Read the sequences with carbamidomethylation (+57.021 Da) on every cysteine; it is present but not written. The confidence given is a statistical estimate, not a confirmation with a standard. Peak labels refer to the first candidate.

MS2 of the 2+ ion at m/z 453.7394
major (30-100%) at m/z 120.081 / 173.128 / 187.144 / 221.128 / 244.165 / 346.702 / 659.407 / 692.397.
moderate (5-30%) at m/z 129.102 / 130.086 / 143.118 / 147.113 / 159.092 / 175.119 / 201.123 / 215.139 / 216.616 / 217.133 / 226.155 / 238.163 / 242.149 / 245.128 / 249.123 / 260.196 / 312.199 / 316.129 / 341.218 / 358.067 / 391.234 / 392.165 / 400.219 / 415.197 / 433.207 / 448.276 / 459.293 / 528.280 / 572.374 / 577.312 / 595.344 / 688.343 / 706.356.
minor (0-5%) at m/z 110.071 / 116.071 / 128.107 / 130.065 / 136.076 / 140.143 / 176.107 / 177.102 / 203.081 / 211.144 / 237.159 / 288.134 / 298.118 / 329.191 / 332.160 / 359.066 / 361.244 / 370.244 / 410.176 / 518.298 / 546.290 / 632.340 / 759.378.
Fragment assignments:
147.113  y1+ +K
244.165  y2+ +P
391.234  y3+ +F
577.312  y4+ +W
706.356  y5+ +E
201.123  b2+ +TV
129.102  y1-H2O+
130.086  y1-NH3+
226.155  y2-H2O+
688.343  y5-H2O+
173.128  a2+
415.197  internal VEW
120.081  F immonium
159.092  W immonium
Possible sequences: {"TVEWFPK": "99%"}
Molecular formula: C45H63N9O11
Calculated mass: 905.4647 Da
Mass error: -0.5 ppm
Matched intensity: 37%
Protein: Leucine carboxyl methyltransferase 1 (A0A0F7SS19)
Species: Phaffia rhodozyma
Observed mass: 905.464 Da
Order taken from the database: T1-V2

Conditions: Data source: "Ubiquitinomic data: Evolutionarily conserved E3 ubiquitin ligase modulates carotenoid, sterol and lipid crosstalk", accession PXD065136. The sample comes from Phaffia rhodozyma. Recorded for this sample: strain: CBS 6938; genotype: wild type; material: cells; time: 12 h culture; extract: K-ε-GG ubiquitin remnant peptide enrichment. Digested with trypsin. Setup: Q Exactive HF-X, HCD.